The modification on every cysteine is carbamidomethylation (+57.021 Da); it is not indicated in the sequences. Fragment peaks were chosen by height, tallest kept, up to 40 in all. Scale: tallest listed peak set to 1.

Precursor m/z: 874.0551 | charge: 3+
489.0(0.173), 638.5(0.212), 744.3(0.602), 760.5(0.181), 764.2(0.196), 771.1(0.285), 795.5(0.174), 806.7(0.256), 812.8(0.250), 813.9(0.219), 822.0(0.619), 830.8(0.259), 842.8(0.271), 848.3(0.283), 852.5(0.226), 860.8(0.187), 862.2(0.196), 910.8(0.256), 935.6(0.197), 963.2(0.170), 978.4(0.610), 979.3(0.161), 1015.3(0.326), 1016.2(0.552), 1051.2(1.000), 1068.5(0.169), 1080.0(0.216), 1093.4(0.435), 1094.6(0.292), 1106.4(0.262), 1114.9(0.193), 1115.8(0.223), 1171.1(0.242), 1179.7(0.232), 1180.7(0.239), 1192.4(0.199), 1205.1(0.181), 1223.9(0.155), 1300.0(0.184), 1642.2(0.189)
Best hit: M[Oxidation]S[Formyl]EQACEEAGYKVDPEVSMIFR
ID confidence: 90%
Precursor mass error: +5.5 ppm | Backbone bonds with an ion: 11 of 21 | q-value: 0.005 | Protein match: Formate acetyltransferase (C8U37_10827, A0A2T5IKY9) | Position in protein: 110-131 | Residues whose order the peaks leave open: M1-S2, G10-K12, P15-F21
Peak labels:
- b13++, 764.2
- y13++, 771.1
- y14++, 806.7
- b14-H2O++, 812.8
- b14++, 822.0
- y16++, 935.6
- y8, 978.4
- y8 M+1, 979.3
- y17++, 1015.3
- y18++, 1051.2
- b9, 1080.0
- y9, 1093.4
- y9 M+1, 1094.6
- y19++, 1114.9
- y20++, 1179.7
- y10, 1192.4
- b21++, 1223.9

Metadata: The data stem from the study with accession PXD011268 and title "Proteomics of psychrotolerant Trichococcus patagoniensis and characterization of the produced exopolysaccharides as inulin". Sample species: Trichococcus patagoniensis. Sample details: strain: DSM 18806T; material: cells; treatment: growth at 30 °C; extract: French press lysate, in-gel tryptic digest; fraction: gel slice a. The digesting enzyme was trypsin. The fragmentation method was CID, and the measurements were made on LTQ Orbitrap. MS2 resolution: low (0.5 m/z tolerance).